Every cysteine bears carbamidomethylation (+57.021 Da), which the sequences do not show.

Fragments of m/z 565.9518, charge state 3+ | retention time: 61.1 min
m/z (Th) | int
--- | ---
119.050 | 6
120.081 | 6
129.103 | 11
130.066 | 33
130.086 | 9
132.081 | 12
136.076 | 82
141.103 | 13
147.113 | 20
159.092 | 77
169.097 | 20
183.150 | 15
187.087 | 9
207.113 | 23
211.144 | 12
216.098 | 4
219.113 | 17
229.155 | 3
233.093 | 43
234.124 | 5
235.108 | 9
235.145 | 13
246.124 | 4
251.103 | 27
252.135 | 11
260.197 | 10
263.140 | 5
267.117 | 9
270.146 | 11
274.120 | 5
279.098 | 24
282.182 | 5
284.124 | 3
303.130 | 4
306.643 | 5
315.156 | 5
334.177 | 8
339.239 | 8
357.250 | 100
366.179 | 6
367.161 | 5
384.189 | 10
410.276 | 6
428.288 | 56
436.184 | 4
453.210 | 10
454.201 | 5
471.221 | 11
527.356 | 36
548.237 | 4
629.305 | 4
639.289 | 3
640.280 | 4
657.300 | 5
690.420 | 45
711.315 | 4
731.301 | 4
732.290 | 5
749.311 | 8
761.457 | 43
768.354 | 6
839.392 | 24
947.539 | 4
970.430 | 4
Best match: YDPATNSWAYVAPLK
How sure: 99%
Alternatives: none
Mods: none
Molecular formula: C80H114N18O23
Error: +1.9 ppm
Share of listed intensity explained: 77%
Backbone bonds with an ion: 10 of 14
Species: Homo sapiens
Residues whose order the peaks leave open: Y1-D2, P3-T5, N6-S7
Fragment annotation: 147.113 [y1]; 260.197 [y2]; 357.250 [y3]; 428.288 [y4]; 527.356 [y5]; 690.420 [y6]; 761.457 [y7]; 947.539 [y8]; 279.098 [b2]; 548.237 [b5]; 749.311 [b7]; 129.103 [y1-H2O]; 130.086 [y1-NH3]; 339.239 [y3-H2O]; 410.276 [y4-H2O]; 731.301 [b7-H2O]; 732.290 [b7-NH3]; 251.103 [a2]; 141.103 [int. PA-CO]; 169.097 [int. PA]; 183.150 [int. PL-CO]; 207.113 [int. AY-CO]; 211.144 [int. PL]; 216.098 [int. TN]; 235.108 [int. AY]; 235.145 [int. YV-CO]; 246.124 [int. SW-CO]; 252.135 [int. PAT-H2O]; 263.140 [int. YV]; 270.146 [int. PAT]; 274.120 [int. SW]; 282.182 [int. APL]; 284.124 [int. DPA]; 303.130 [int. TNS]; 334.177 [int. AYV]; 384.189 [int. PATN]; 471.221 [int. PATNS]; 657.300 [int. PATNSW]; 136.076 [imm Y]; 159.092 [imm W]

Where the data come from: The sample was obtained from Homo sapiens. The peptides result from digestion with trypsin. Precursor fragmentation: HCD.